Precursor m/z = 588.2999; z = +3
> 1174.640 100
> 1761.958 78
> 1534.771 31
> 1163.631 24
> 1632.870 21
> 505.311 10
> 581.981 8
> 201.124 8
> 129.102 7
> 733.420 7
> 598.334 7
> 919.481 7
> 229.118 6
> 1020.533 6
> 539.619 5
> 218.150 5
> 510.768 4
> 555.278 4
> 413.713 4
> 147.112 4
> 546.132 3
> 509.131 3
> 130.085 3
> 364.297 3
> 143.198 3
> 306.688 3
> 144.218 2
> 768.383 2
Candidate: VEGKDDVTGEDLTTRK
Chance of being right: 90%
Formula: C72H123N21O30
Mass error: +1.9 ppm
Cleavages seen: 7 of 15
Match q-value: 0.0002
Residues the ladder does not order: G3-V7, G9-E10, D11-L12, T13-R15
Ion assignments: 129.10 [y1-18]; 130.09 [y1-17]; 147.11 [y1]; 201.12 [a2]; 229.12 [b2]; 505.31 [y4]; 510.77 [y9(2+)]; 555.28 [y15(3+)]; 733.42 [y6]; 919.48 [y8]; 1020.53 [y9]; 1534.77 [y14]

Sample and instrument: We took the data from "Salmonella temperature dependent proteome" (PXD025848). Taxonomy: Salmonella enterica subsp. enterica serovar Typhimurium str. 14028S. Sample conditions: strain: 14028s (NCTC 12023); genotype: wild type; material: whole cell lysate; treatment: growth temperature 20 °C; medium: LB medium. Protease for the digest: trypsin. Instrument: Q Exactive.